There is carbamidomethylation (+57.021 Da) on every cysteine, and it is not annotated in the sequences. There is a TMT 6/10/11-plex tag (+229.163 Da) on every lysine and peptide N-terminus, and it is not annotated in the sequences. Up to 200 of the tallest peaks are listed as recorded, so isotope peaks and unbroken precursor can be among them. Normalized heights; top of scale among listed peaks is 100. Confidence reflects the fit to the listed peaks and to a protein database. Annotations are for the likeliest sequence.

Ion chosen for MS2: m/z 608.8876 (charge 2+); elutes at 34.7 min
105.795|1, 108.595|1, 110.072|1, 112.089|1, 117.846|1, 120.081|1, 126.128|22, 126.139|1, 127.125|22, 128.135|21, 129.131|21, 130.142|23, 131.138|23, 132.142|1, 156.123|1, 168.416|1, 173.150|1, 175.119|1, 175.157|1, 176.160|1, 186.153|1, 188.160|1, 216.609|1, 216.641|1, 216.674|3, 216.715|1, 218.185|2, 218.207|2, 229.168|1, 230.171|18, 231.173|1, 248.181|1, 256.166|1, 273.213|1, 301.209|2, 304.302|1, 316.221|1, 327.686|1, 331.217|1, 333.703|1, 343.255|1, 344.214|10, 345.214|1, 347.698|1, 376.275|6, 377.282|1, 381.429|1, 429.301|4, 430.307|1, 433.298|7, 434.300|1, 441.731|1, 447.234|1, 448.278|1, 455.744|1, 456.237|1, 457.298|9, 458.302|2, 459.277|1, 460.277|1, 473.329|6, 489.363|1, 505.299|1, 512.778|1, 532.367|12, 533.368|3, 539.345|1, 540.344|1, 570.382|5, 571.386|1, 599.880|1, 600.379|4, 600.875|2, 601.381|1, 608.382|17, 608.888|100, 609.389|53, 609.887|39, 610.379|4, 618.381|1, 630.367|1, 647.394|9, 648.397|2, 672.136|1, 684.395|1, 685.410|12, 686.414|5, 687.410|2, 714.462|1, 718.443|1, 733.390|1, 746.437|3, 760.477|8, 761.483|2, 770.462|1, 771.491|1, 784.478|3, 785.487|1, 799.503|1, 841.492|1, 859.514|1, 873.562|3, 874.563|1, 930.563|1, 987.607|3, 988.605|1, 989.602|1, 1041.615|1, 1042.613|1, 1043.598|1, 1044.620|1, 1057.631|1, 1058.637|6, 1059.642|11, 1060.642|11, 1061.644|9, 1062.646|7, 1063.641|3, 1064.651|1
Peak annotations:
- 376.275: y1+
- 433.298: y2+
- 532.367: y3+
- 647.394: y4+
- 760.477: y5+
- 873.562: y6+
- 344.214: b1+
- 457.298: b2+
- 570.382: b3+
- 685.410: b4+
- 784.478: b5+
- 841.492: b6+
- 630.367: y4-NH3+
- 316.221: a1+
- 429.301: a2+
- 599.880: prec-H2O++
- 600.379: prec-NH3++
- 608.888: prec++
- 230.171: whole tag
- 126.128: reporter
- 127.125: reporter
- 128.135: reporter
- 129.131: reporter
- 130.142: reporter
- 131.138: reporter
- 132.142: reporter iso1
- 231.173: whole tag iso1
- 345.214: b1+ iso1
- 430.307: a2+ iso1
- 434.300: y2+ iso1
- 458.302: b2+ iso1
- 533.368: y3+ iso1
- 571.386: b3+ iso1
- 600.875: prec-NH3++ iso1
- 601.381: prec-NH3++ iso2
- 609.389: prec++ iso1
- 609.887: prec++ iso2
- 648.397: y4+ iso1
- 686.414: b4+ iso1
- 761.483: y5+ iso1
- 785.487: b5+ iso1
- 874.563: y6+ iso1
Hits:
1. NIIDVGK (0.99)
Molecular formula: C49[13C]8H99N11[15N]2O15 | Mass error: +1.1 ppm | Bond coverage: 6 of 6
Looks chimeric with: AFGLQPK (2+), giving b2+ 448.278, y2+ 473.329, b3+ 505.299, b4+ 618.381, b5+ 746.437, y5+ 771.491

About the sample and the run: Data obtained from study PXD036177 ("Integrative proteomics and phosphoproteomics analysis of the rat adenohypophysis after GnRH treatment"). The sample was obtained from Rattus norvegicus. The digesting enzyme was trypsin. Peptides were fragmented with HCD and the spectra were recorded on Q Exactive HF.